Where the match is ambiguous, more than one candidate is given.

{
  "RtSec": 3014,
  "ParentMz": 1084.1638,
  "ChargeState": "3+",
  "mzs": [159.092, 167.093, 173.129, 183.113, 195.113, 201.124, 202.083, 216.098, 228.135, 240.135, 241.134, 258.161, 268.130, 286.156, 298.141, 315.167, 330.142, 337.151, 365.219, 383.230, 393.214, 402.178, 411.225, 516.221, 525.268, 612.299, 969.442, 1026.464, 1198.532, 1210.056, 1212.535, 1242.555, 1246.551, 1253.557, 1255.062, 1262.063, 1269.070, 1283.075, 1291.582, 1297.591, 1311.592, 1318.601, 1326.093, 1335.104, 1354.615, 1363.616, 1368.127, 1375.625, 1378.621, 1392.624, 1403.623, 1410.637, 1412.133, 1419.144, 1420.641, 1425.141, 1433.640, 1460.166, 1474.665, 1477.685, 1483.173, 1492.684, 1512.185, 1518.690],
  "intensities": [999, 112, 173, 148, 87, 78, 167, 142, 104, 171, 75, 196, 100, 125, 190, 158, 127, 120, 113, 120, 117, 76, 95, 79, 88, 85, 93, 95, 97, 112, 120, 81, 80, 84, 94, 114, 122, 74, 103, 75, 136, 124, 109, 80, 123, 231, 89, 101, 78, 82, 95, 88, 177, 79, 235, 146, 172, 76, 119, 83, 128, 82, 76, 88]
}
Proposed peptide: [Carbamidomethyl]-VASSVELAVMGYNSTGNGNSNGHINSAGNSER (35%)
Neutral mass: 3249.470 Da
Annotation: 228.135 = b2 | 315.167 = b3 | 612.299 = b6-18 | 1375.625 = y27^2+ | 1425.141 = y28^2+ | 1460.166 = y29-17^2+ | 1512.185 = y30^2+

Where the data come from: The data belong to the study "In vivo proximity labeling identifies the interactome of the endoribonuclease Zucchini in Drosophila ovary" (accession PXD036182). Species of origin: Drosophila melanogaster. Conditions of this sample: material: ovary; genotype: transgenic Zucchini-TurboID; treatment: bait: Zucchini-TurboID; extract: streptavidin-enriched biotinylated peptides. Protein cleavage by trypsin. The measurements used Orbitrap Eclipse as the mass spectrometer and HCD for fragmentation.